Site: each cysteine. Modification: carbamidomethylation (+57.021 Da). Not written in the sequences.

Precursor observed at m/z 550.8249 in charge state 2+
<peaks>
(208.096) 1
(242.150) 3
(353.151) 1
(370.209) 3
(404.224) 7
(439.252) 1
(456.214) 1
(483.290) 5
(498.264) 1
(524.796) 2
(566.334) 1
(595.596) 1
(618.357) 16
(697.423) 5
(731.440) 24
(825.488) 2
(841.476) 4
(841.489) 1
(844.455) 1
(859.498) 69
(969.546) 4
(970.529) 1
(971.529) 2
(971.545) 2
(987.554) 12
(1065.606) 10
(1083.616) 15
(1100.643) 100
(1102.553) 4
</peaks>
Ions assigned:
| m/z | ion |
|---|---|
| 242.150 | b2 |
| 370.209 | b3 |
| 404.224 | y3 |
| 483.290 | b4 |
| 618.357 | y4 |
| 697.423 | b5 |
| 731.440 | y5 |
| 825.488 | b6 |
| 841.489 | y6-H2O |
| 859.498 | y6 |
| 969.546 | y7-H2O |
| 970.529 | y7-NH3 |
| 987.554 | y7 |
| 1100.643 | precursor |
Interpretation: LQQLK(hib)QTR, 0.90
Formula: C47H85N15O15
Calculated monoisotopic mass: 1099.6350 Da
Mass error: +0.3 ppm
Intensity explained: 83%
Bonds covered: 6 of 7
Protein match: Threonine--tRNA ligase 1, cytoplasmic (Tars1, Q9D0R2)
Precursor neutral mass: 1099.635 Da

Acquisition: Source organism: Mus musculus. Recorded for this sample: material: kidney. Protein cleavage by trypsin. Data acquired on timsTOF Pro. Processing: isotope clusters collapsed and converted to charge 1; other peaks left as measured.